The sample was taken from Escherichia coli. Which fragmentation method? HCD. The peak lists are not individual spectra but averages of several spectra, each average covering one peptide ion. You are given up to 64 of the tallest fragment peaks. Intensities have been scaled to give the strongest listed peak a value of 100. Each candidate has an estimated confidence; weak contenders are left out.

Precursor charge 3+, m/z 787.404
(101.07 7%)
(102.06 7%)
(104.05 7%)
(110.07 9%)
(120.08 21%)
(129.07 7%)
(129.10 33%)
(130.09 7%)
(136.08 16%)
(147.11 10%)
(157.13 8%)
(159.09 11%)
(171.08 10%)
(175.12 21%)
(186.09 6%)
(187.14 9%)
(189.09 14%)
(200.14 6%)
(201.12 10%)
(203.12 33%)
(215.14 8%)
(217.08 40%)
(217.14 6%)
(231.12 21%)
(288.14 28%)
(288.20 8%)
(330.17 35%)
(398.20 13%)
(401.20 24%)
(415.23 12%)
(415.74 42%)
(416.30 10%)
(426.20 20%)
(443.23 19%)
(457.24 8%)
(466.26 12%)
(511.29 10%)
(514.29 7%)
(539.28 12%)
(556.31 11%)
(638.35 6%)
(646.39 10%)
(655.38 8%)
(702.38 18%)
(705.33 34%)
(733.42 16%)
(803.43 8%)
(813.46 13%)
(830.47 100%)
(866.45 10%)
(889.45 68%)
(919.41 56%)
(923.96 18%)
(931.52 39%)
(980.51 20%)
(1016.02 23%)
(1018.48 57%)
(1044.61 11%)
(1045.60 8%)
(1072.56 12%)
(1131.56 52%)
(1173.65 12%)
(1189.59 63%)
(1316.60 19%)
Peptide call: TDLALDEWDKEITPSTELRK
ID confidence: firm
PTMs: none
Monoisotopic mass: 2359.1907 Da
Taxon: Escherichia coli
Peak identities: {"102.06": "immonium E", "129.10": "y1-H2O", "130.09": "y1-NH3", "147.11": "y1", "159.09": "immonium W", "187.14": "int(IT-CO)", "189.09": "a2", "200.14": "y3-NH3^2", "215.14": "int(IT)", "217.08": "b2", "330.17": "b3", "401.20": "b4", "415.74": "y7^2", "416.30": "y3", "466.26": "y8^2", "514.29": "b5", "646.39": "y5", "733.42": "y6", "830.47": "y7", "866.45": "y14^2", "923.96": "y15^2", "931.52": "y8", "980.51": "y16^2", "1016.02": "y17^2", "1044.61": "y9", "1045.60": "y9+i", "1072.56": "y18^2", "1173.65": "y10", "1316.60": "b11"}